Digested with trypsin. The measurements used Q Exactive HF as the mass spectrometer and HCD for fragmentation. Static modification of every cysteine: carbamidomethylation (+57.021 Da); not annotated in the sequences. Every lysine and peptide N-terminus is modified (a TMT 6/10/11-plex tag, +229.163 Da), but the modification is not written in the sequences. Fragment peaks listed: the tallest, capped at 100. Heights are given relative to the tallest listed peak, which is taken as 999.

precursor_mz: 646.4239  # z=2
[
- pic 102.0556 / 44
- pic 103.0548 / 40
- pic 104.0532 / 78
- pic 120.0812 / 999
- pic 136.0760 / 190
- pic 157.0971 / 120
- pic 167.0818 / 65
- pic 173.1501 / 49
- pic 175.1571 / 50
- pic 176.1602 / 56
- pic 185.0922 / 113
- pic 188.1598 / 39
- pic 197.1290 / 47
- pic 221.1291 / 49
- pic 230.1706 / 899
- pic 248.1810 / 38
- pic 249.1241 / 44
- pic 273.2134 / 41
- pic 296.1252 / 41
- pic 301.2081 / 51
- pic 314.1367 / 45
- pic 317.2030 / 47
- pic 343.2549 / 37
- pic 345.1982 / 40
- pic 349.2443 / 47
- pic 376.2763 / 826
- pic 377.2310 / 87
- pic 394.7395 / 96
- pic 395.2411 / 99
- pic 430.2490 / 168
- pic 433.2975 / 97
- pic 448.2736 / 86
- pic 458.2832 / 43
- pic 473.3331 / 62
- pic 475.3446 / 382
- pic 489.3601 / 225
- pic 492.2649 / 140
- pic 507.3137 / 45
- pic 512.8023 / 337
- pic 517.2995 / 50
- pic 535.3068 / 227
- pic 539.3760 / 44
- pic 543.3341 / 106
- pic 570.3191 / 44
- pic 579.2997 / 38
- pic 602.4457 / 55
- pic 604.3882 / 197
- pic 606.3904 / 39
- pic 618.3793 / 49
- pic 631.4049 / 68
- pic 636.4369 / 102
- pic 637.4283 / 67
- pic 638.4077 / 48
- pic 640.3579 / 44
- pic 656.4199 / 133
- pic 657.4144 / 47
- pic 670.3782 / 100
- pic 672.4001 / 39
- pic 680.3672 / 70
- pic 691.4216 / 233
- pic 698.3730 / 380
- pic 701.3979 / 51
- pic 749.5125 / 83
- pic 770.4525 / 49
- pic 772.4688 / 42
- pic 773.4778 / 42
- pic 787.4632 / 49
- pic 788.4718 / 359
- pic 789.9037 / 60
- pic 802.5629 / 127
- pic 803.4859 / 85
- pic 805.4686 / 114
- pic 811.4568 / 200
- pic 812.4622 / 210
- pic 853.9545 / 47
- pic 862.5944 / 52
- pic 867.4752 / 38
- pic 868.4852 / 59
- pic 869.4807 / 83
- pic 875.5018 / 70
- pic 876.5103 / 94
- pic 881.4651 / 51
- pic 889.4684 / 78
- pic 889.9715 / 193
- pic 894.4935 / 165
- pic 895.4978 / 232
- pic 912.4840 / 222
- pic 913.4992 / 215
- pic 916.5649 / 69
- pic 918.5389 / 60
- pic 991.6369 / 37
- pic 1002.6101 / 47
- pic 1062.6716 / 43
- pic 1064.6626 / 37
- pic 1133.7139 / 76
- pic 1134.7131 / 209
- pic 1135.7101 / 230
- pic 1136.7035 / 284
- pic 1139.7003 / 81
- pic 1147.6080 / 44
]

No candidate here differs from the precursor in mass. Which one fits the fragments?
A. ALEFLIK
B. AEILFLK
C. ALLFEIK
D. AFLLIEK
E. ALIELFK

Option B. Compare the matched b and y ions: 9 for A, 12 for B, 6 for C, 5 for D and 6 for E.

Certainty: high
Fragment matches:
m/z 102.0556: imm E
m/z 120.0812: imm F
m/z 230.1706: tag ion
m/z 273.2134: a(1)
m/z 301.2081: b(1)
m/z 376.2763: y(1)
m/z 430.2490: b(2)
m/z 489.3601: y(2)
m/z 543.3341: b(3)
m/z 636.4369: y(3)
m/z 637.4283: precursor-H2O²⁺
m/z 638.4077: b(4)-H2O
m/z 656.4199: b(4)
m/z 749.5125: y(4)
m/z 803.4859: b(5)
m/z 862.5944: y(5)
m/z 916.5649: b(6)
m/z 991.6369: y(6)
Probable co-eluting peptide: FASYLTFSPSEVK, 3+, precursor 645.36. Ions: b(2) 448.2736, y(2) 475.3446, b(3) 535.3068, y(3) 604.3882, y(4) 691.4216, b(4) 698.3730, y(5) 788.4718, b(5) 811.4568, y(6) 875.5018